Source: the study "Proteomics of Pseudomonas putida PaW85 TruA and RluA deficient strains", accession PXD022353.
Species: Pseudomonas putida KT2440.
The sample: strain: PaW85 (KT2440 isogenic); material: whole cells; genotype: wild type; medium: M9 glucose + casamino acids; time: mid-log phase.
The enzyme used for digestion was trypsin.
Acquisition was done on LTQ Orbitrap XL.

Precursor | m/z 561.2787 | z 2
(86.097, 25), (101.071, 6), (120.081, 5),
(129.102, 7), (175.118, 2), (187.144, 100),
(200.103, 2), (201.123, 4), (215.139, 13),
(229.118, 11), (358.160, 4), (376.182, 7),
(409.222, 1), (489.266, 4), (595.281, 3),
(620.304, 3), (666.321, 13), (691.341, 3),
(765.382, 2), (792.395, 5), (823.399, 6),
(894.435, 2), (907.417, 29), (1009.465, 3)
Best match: TIDTAMLNDK
Assignment confidence: near certain
Close rivals: none close
Modifications: none | Molecular formula: C46H80N12O18S | Calculated monoisotopic mass: 1120.5434 Da | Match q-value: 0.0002 | Species: Pseudomonas putida | Measured neutral mass: 1120.543 Da
Fragment matches:
187.144	a2
907.417	y8
86.097	L/I immonium
215.139	b2
229.118	ID internal
129.102	y1-H2O
376.182	y3
792.395	y7
489.266	y4
201.123	ID-CO internal
620.304	y5
691.341	y6